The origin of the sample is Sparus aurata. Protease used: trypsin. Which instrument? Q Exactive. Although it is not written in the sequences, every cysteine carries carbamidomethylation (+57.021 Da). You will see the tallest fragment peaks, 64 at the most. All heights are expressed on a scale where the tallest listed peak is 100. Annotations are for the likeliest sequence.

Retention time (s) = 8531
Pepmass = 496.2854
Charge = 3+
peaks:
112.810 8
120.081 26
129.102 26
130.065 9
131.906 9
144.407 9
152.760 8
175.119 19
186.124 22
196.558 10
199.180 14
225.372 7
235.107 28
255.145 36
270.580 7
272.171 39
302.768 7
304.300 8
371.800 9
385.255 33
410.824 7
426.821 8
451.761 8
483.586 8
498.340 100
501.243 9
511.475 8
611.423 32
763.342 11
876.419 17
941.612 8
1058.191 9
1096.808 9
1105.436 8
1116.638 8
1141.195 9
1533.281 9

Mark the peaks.
175.119 [y1 +R], 272.171 [y2 +P], 385.255 [y3 +L], 498.340 [y4 +L], 611.423 [y5 +I], 763.342 [b6], 876.419 [b7 +L], 255.145 [y2-NH3], 235.107 [a2], 186.124 [int GK], 501.243 [int GKWE], 120.081 [Imm-F]

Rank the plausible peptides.
DFGKWELILLPR (prob. 0.99)

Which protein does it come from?
1,4-alpha-glucan branching enzyme (GBE1, A0A671V463), residues 103 to 114.